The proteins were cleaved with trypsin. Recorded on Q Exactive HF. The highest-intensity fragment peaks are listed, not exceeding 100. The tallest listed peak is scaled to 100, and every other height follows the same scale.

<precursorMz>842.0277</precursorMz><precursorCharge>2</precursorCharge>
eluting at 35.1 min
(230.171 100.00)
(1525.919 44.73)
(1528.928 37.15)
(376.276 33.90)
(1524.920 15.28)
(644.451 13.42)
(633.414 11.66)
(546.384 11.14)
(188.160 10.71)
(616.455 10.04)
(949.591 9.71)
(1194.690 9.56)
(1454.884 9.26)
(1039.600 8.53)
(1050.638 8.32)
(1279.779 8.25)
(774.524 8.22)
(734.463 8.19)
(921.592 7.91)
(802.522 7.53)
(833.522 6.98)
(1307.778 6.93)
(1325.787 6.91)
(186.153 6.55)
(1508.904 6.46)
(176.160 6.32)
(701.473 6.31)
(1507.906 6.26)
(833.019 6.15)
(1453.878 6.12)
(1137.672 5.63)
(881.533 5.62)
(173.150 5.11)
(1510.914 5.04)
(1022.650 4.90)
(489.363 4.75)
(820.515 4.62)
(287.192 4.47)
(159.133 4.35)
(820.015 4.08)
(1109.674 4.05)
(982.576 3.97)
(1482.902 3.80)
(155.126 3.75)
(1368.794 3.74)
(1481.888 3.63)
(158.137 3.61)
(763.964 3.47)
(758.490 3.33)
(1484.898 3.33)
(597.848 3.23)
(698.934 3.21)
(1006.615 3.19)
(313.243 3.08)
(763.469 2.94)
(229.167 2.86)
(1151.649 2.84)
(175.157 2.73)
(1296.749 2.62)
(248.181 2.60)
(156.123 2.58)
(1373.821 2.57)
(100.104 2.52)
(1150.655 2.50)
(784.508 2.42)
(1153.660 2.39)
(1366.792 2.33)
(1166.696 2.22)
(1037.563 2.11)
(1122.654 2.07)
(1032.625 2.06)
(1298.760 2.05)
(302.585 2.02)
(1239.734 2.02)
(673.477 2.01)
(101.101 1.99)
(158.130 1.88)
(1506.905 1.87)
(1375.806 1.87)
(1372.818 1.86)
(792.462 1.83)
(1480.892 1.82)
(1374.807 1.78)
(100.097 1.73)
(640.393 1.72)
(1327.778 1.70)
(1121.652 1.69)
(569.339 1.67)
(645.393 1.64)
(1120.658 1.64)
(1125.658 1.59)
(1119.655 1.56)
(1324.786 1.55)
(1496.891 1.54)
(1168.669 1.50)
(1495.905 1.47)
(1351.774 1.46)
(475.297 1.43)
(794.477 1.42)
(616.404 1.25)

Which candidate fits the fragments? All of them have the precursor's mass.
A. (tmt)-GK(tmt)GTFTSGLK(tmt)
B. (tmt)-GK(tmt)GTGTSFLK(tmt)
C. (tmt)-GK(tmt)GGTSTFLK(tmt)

Choice A, (tmt)-GK(tmt)GTFTSGLK(tmt). b and y ions with a match: 21 for A, 13 for B and 12 for C.

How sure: very strong, 99%
Fragment matches: tag ion = 230.17; b1+ = 287.19; y1+ = 376.28; b5++ = 475.30; y2+ = 489.36; y3+ = 546.38; b7++ = 569.34; b8++ = 597.85; a2+ = 616.46; y4+ = 633.41; b2+ = 644.45; a3+ = 673.48; y9++ = 698.93; b3+ = 701.47; y5+ = 734.46; a4+ = 774.52; b4-H2O+ = 784.51; b4+ = 802.52; precursor-H2O++ = 833.02; precursor-H2O++ 13C = 833.52; y6+ = 881.53; a5+ = 921.59; b5+ = 949.59; y7+ = 982.58; b6-H2O+ = 1032.63; y8+ = 1039.60; b6+ = 1050.64; a7+ = 1109.67; b7-H2O+ = 1119.66; b7-H2O+ 13C = 1120.66; b7-H2O+ 13C2 = 1121.65; b7-H2O+ 13C3 = 1122.65; b7+ = 1137.67; a8+ = 1166.70; b8+ = 1194.69; a9+ = 1279.78; b9+ = 1307.78